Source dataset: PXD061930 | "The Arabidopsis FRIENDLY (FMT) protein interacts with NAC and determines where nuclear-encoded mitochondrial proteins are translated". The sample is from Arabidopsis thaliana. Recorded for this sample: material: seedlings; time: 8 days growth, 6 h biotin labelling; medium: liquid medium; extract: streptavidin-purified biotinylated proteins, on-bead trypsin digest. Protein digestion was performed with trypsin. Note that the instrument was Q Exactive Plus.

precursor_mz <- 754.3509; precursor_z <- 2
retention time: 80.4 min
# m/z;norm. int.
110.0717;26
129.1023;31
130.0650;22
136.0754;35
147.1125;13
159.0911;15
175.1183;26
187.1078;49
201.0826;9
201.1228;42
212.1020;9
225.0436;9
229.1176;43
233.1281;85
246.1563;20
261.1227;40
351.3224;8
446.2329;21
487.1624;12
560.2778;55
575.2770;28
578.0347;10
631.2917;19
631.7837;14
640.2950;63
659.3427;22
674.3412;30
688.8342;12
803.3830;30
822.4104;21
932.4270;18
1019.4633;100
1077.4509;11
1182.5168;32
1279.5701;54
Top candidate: VEPYSEEVEEAAR (99%)
Mods: none; Formula: C64H98N16O26; Theoretical neutral mass: 1506.6838 Da; Precursor error: +2.3 ppm; Bonds covered: 10 of 12; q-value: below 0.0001; Precursor neutral mass: 1506.687 Da
What each peak is:
y9	1019.4633
internal-PY-CO	233.1281
y11++	640.2950
y11	1279.5701
b2	229.1176
a2	201.1228
internal-PY	261.1227
Y immonium	136.0754
y10	1182.5168
y7	803.3830
y6	674.3412
y5	575.2770
y1	175.1183
y4	446.2329
y2	246.1563
y11-H2O++	631.2917
y8	932.4270
y11-NH3++	631.7837